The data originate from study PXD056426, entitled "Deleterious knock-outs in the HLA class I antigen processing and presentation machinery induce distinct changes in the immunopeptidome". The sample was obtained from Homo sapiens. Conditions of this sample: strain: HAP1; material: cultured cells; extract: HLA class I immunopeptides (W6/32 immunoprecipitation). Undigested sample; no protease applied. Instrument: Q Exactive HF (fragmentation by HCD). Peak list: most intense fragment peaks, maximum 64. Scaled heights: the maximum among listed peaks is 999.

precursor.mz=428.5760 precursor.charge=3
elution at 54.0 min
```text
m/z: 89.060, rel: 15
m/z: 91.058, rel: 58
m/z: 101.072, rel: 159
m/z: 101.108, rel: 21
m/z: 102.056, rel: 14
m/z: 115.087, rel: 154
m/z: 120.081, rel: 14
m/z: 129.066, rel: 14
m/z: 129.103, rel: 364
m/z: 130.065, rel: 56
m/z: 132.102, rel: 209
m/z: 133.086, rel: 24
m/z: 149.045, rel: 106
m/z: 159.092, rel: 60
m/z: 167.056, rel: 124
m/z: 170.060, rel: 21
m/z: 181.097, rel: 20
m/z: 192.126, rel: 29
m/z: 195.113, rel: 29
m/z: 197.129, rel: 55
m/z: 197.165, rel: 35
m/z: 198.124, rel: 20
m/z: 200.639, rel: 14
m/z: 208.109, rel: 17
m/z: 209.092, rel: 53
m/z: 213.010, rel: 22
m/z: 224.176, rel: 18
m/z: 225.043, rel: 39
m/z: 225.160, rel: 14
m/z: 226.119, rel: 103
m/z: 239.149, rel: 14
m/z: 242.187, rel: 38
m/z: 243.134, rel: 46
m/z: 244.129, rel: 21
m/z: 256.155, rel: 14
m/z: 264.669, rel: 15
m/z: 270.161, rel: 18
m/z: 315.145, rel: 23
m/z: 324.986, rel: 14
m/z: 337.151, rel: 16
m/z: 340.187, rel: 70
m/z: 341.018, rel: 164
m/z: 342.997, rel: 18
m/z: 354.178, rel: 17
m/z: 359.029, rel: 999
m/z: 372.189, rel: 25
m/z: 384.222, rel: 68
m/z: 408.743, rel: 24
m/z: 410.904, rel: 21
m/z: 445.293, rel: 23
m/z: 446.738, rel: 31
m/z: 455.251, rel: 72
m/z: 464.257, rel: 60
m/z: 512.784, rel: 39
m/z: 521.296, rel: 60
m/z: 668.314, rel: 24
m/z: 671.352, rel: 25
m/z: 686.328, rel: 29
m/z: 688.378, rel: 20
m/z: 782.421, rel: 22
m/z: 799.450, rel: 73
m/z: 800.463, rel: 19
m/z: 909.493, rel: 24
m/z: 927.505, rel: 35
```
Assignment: KIWQDKQPQL (secure, 99%)
PTMs: none
Formula: C59H94N16O16
Theoretical neutral mass: 1282.7034 Da
Mass error: +2.2 ppm
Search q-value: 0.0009
Protein match: Mediator of RNA polymerase II transcription subunit 13-like (MED13L, Q71F56)
Position in protein: 681-690
Taxon: Homo sapiens
Peak identities: 132.102 (y1); 242.187 (b2); 671.352 (b5); 799.450 (b6); 927.505 (b7); 464.257 (b7 2+); 512.784 (b8 2+); 243.134 (y2-NH3); 340.187 (y3-NH3); 224.176 (b2-H2O); 225.160 (b2-NH3); 782.421 (b6-NH3); 909.493 (b7-H2O); 455.251 (b7-H2O 2+); 101.108 (a1); 354.178 (int(QPQ)); 372.189 (int(QDK)); 101.072 (immonium Q); 159.092 (immonium W)